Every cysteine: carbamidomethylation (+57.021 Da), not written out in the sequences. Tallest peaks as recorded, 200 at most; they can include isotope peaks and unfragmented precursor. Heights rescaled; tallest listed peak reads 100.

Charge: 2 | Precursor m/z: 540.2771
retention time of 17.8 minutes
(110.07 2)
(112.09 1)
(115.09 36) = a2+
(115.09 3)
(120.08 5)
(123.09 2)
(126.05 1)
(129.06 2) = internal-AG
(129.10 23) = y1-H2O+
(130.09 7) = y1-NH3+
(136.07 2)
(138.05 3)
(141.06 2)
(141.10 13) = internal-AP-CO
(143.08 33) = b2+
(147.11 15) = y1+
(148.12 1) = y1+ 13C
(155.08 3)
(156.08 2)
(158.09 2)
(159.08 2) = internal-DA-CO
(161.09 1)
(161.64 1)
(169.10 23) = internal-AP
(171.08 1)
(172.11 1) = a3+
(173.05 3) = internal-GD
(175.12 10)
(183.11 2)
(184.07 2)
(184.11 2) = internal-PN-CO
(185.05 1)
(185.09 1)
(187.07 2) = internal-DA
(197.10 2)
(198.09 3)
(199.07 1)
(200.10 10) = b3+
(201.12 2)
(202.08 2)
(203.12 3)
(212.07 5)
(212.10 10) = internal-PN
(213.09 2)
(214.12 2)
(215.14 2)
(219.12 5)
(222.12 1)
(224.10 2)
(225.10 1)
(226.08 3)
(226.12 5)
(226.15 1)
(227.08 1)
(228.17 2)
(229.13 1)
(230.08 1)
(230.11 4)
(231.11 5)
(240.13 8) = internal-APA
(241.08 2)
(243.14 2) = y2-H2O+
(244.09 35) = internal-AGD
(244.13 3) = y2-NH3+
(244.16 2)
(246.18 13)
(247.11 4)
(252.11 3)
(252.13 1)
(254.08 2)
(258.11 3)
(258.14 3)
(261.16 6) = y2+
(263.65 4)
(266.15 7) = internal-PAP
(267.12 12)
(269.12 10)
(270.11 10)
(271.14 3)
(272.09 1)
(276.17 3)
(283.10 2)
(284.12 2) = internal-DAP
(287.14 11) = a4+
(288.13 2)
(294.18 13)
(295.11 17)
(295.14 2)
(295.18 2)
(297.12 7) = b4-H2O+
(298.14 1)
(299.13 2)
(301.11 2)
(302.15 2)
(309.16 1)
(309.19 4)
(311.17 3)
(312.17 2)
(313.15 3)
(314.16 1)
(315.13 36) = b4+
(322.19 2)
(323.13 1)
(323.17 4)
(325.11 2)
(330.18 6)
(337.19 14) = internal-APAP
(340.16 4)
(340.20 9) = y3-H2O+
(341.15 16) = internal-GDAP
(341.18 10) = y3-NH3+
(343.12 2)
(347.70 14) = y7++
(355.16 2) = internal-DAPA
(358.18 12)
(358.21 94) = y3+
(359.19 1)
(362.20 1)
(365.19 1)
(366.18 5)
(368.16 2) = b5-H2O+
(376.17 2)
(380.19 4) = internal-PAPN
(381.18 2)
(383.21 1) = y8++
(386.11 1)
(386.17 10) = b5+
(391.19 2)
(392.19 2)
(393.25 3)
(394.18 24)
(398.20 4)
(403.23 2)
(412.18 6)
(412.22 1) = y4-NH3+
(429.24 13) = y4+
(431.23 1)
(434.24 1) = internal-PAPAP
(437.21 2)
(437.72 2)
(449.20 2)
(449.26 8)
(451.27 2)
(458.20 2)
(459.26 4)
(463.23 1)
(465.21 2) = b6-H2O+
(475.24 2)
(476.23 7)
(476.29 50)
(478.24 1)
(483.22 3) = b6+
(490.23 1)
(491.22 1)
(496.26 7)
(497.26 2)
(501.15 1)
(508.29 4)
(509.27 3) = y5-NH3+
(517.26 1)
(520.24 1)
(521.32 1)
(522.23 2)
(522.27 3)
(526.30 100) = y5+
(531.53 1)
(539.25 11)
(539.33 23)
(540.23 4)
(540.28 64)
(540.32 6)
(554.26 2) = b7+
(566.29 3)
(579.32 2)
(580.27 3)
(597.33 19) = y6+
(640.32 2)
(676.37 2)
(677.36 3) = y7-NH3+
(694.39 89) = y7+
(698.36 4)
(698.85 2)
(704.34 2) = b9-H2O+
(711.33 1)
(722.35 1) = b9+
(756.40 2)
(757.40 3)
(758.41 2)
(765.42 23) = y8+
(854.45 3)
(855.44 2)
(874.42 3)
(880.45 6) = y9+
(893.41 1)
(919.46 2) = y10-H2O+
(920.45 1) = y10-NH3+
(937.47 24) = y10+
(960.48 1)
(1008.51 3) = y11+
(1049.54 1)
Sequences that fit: {"AAGDAPAPAPNK": 0.99}
PTMs: none | Matched intensity: 57% | Protein's organism: Homo sapiens | Observed mass: 1078.540 Da | Order not shown by the fragments: none

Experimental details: Sample organism: Homo sapiens. The sample: clinical group: histologically normal; time: adult; material: retina; extract: basic reversed-phase peptide fractionation; method: basic reversed-phase fractionation, LTQ Orbitrap Elite; fraction: 10. For these spectra the fragmentation method was HCD.